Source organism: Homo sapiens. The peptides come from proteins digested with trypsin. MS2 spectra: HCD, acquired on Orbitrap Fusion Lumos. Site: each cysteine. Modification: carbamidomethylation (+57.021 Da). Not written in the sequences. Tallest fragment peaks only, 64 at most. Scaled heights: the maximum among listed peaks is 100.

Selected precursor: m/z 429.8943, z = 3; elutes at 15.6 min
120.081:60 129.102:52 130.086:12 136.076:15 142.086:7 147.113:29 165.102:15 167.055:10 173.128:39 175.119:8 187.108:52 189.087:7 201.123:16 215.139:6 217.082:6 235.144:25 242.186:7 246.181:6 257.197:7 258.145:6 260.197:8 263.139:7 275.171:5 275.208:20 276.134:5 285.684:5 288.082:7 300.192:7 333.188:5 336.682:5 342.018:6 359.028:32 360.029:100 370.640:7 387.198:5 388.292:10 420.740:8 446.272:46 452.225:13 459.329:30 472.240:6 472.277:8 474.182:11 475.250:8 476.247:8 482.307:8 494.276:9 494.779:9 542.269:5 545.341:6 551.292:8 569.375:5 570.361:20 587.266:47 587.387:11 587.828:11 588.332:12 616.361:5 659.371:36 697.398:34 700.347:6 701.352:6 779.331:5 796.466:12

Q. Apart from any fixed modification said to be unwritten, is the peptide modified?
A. No, none to report.

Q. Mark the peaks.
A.
mz,ion
120.081,Imm-F
129.102,y1-H2O
173.128,y3^2
697.398,y6
147.113,y1
452.225,internal VSQH
796.466,y7
130.086,y1-NH3
482.307,y4
246.181,y2
276.134,b2

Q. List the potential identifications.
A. FQDTVSQHVVK [0.99]
Likely interfering peptide: LKDDEVAQLKK, charge 3, m/z 429.58; its peaks: b2 242.186, y2 275.208, y3 388.292, b4 472.240, y5 587.387, b6 700.347